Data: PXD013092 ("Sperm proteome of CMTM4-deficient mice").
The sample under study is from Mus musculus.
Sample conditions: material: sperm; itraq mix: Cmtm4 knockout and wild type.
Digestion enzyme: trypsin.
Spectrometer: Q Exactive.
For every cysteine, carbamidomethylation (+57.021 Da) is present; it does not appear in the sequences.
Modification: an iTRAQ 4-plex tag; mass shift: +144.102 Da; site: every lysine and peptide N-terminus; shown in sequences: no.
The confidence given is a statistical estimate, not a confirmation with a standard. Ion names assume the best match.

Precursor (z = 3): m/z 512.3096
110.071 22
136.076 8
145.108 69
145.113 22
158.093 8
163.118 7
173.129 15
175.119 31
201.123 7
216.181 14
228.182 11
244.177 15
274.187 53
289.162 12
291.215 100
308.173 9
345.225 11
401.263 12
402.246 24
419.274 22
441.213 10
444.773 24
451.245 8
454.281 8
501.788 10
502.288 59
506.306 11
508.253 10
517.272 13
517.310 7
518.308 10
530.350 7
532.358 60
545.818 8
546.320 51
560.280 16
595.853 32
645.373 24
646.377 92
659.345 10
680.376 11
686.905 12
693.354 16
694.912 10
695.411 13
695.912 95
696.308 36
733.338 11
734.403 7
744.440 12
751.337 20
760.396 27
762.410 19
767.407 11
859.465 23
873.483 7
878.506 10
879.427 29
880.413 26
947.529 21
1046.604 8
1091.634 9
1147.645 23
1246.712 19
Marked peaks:
m/z 291.215: y1
m/z 419.274: y2
m/z 532.358: y3
m/z 762.410: y5
m/z 1091.634: y7
m/z 546.320: y7 2+
m/z 595.853: y8 2+
m/z 646.377: y9 2+
m/z 244.177: b1
m/z 345.225: b2
m/z 444.773: b6 2+
m/z 502.288: b7 2+
m/z 274.187: y1-NH3
m/z 401.263: y2-H2O
m/z 402.246: y2-NH3
m/z 216.181: a1
m/z 506.306: precursor-H2O 3+
m/z 173.129: internal TV-CO
m/z 201.123: internal TV
m/z 560.280: internal GKDD
m/z 145.108: cleaved tag
Plausible peptides:
1) VTVGKDDIQK [0.99]
Modifications: only the fixed ones | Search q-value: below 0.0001 | Source protein: Myosin-11 (Myh11, O08638) | Residues: 69-78 | Organism: Mus musculus